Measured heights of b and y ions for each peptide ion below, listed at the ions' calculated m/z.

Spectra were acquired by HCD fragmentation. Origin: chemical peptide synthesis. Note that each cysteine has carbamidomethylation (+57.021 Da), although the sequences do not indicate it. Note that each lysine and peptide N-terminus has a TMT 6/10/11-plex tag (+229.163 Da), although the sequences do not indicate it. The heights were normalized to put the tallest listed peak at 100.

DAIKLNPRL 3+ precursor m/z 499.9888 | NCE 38
345.20		6.0 = b1
385.26		3.0 = y3
416.23		4.0 = b2
443.79		16.0 = b4 2+
485.32		2.0 = y6 2+
499.30		2.0 = y4
500.33		100.0 = b5 2+
529.32		2.0 = b3
557.36		17.0 = b6 2+
577.38		6.0 = y8 2+
605.88		2.0 = b7 2+

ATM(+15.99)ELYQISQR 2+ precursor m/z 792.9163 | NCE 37
175.12		100.0 = y1
301.21		98.2 = b1
303.18		19.6 = y2
390.21		26.8 = y3
402.26		46.4 = b2
503.29		23.2 = y4
549.29		7.1 = b3
631.35		25.0 = y5
678.33		48.2 = b4
791.42		48.2 = b5
794.42		48.2 = y6
907.50		89.3 = y7
954.48		19.6 = b6
1036.54		50.0 = y8
1082.54		17.9 = b7

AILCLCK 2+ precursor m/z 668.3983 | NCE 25
301.21		71.0 = b1
376.28		35.0 = y1
414.29		93.0 = b2
527.38		66.0 = b3
536.31		44.0 = y2
649.39		37.0 = y3
687.41		32.0 = b4
800.49		31.0 = b5
809.42		78.0 = y4
922.51		100.0 = y5
960.52		20.0 = b6
1035.59		64.0 = y6

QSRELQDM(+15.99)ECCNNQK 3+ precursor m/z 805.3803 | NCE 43
301.18		12.0 = b3 2+
358.23		20.0 = b1
365.71		16.0 = b4 2+
376.28		55.0 = y1
422.25		6.0 = b5 2+
445.26		7.0 = b2
486.28		16.0 = b6 2+
504.33		25.0 = y2
543.79		100.0 = b7 2+
601.36		10.0 = b3
618.38		22.0 = y3
681.83		1.0 = b9 2+
730.40		5.0 = b4
732.42		15.0 = y4
843.49		6.0 = b5
892.45		9.0 = y5
971.55		4.0 = b6
1052.48		7.0 = y6
1086.57		20.0 = b7
1181.52		2.0 = y7

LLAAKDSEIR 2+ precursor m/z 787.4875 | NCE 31
175.12		35.0 = y1
288.20		81.0 = y2
343.25		36.0 = b1
456.34		25.0 = b2
504.28		100.0 = y4
527.38		15.0 = b3
535.85		9.0 = b6 2+
559.82		4.0 = y8 2+
598.41		7.0 = b4
616.36		9.0 = y9 2+
619.30		7.0 = y5
643.89		13.0 = b8 2+
700.43		10.0 = b9 2+
955.67		7.0 = b5
976.56		5.0 = y6
1047.60		9.0 = y7
1070.70		57.0 = b6
1118.64		14.0 = y8
1231.72		15.0 = y9
1286.77		27.0 = b8
1399.86		11.0 = b9